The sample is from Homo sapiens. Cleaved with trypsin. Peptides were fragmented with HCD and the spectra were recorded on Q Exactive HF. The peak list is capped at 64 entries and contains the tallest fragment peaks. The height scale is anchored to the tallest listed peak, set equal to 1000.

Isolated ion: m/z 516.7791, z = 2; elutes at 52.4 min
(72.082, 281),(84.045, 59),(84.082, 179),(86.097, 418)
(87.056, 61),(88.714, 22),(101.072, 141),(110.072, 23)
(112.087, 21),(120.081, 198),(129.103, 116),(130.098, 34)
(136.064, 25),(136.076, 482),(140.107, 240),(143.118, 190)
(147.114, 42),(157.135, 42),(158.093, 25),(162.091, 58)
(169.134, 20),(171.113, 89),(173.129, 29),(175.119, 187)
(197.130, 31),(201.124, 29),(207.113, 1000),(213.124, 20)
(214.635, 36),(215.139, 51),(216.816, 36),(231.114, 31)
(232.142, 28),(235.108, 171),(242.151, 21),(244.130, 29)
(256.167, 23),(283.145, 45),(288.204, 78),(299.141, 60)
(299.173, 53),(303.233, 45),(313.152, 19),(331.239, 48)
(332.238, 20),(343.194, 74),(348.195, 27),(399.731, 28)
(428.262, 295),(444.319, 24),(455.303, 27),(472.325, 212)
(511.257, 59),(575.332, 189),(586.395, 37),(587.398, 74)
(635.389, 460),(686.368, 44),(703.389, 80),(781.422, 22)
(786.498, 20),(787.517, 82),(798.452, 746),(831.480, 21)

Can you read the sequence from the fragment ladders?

Precursor at m/z 516.7791 and 2+, hence neutral mass 1031.544 Da.

y ladder, starting at 19.018 for water plus a proton, read from the C-terminus:
y1 175.119: +156.101 = R
y2 288.204: +113.085 = L/I
y? 472.325: +184.121 = a gap consistent with A + L/I
y? 635.389: +163.064 = Y
y? 798.452: +163.063 = Y
Between the last y ion and the whole peptide (MH+): 234.10 = a gap consistent with A + Y, or F + S, or H + P

The steps fix (234.10 Da)YY(184.121 Da)LR, where a mass stands for residues that they leave open. Read L as L or I.

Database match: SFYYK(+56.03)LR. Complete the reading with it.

SF weighs 234.100, for the gap of 234.10.
K(+56.03) weighs 184.121, for the gap of 184.121.
Calculated mass 1031.544 Da; observed 1031.544 Da.

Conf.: high, 90%
Peak annotations:
  207.11 a2
  798.45 y5
  136.08 imm. Y
  635.39 y4
  86.10 imm. L/I
  472.33 y3
  120.08 imm. F
  175.12 y1
  235.11 b2
  288.20 y2
  511.26 internal YYK(+56.03)
  399.73 y5(2+)
  455.30 y3-17
  348.20 internal YK(+56.03)
  158.09 y1-17
  781.42 y5-17
  112.09 imm. R-17